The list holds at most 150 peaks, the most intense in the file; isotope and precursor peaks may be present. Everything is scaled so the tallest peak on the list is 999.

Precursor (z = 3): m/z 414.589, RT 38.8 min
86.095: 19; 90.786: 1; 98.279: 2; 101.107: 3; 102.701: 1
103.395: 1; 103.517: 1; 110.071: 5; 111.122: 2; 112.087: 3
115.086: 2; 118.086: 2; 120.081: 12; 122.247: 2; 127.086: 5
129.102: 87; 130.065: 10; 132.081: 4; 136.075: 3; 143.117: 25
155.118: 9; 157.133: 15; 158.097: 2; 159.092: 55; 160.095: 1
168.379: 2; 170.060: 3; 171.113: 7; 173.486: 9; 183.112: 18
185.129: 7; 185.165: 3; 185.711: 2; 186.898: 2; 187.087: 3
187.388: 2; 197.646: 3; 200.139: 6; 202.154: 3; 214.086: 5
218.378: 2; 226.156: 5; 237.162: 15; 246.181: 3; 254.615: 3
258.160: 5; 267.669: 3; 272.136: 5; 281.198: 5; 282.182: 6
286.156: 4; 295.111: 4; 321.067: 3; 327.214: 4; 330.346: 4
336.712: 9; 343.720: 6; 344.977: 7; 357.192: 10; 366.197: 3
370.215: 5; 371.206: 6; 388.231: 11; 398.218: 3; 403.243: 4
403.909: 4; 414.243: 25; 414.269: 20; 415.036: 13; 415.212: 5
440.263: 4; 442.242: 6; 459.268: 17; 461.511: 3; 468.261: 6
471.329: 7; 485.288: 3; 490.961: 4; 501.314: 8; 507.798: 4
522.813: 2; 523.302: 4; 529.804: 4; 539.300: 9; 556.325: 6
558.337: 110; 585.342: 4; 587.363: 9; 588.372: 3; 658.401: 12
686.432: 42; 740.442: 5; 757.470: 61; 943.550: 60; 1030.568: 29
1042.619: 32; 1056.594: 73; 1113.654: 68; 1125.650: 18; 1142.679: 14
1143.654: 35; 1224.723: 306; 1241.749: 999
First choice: KAVWAKGIRNV
Match confidence: very strong, 99%
Other candidates: nothing close
Calculated mass: 1240.7404 Da
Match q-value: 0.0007
Protein match: Large ribosomal subunit protein eL31 (RPL31, P62899)
Protein positions: 70-80
Taxon: Homo sapiens
Measured neutral mass: 1240.745 Da
What each peak is: parent 1241.749, y(5) 558.337, y(10) 1113.654, y(7) 757.470, y(8) 943.550, immonium W 159.092, y(6) 686.432, y(9) 1042.619, immonium L/I 86.095, b(2)-NH3 183.112, y(3) 388.231, internal AVW 357.192, b(5)-NH3 539.300, y(4) 501.314, b(2) 200.139, y(3)-NH3 371.206, y(6)²⁺ 343.720, b(3)-NH3 282.182, b(5) 556.325, b(4)-NH3 468.261, y(7)-NH3 740.442, b(3)-H2O 281.198, internal GIR 327.214, b(4) 485.288, a(1) 101.107, immonium R-NH3 112.087, y(1) 118.086, immonium W M+1 160.095

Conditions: The sample analysed here came from Homo sapiens. Sample details: run type: fraction series; strain: SK-N-MC expressing HLA-A*02:01; material: cells; health: Ewing sarcoma; treatment: untreated; extract: HLA class I peptides (bb7.2 immunoprecipitation); fraction: 8. Digestion: none; peptides measured without protease treatment. The data come from Orbitrap Fusion.